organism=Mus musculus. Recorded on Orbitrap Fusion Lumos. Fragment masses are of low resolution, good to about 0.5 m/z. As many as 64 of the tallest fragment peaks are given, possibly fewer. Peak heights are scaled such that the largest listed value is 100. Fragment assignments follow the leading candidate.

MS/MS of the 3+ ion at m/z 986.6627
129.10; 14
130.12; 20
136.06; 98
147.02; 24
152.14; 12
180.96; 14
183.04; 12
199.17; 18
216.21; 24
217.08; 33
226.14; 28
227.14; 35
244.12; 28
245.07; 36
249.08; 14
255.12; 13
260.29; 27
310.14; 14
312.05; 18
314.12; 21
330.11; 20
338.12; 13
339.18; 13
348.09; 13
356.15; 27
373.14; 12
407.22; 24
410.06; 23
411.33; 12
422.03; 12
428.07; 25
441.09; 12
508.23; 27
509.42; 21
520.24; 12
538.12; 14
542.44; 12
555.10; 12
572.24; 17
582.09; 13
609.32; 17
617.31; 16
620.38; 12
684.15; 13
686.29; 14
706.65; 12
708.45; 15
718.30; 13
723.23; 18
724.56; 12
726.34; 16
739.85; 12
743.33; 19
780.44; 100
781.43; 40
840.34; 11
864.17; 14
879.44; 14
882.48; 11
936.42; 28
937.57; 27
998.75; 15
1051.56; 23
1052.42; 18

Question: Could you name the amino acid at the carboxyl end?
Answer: Lysine, written K.

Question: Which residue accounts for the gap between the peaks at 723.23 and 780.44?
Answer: Here the gap is 57.21, a match for glycine (G) with its residue mass of 57.02.

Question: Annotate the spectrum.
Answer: 129.10 is y1-H2O, 130.12 is y1-NH3, 147.02 is y1, 226.14 is b2-H2O, 227.14 is b2-NH3, 244.12 is b2, 260.29 is y2, 356.15 is b3-NH3, 373.14 is b3, 407.22 is y3, 508.23 is y4, 609.32 is y5, 686.29 is b6-H3PO4, 723.23 is y6, 743.33 is b7-H3PO4, 780.44 is y7, 781.43 is y7 iso1, 879.44 is y8, 936.42 is y9, 1051.56 is y10, 1052.42 is y10 iso1

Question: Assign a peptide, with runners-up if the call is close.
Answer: NEEDS(ph)EGS(ph)S(ph)DEDEDEDGVGNTTFLK
Certainty: firm

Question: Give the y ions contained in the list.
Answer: y1, y2, y3, y4, y5, y6, y7, y8, y9 and y10.

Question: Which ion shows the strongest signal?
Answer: The signal at m/z 780.44 corresponds to y7, namely the last 7 residues (GNTTFLK), charge 1+.

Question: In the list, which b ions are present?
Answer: b2 and b3.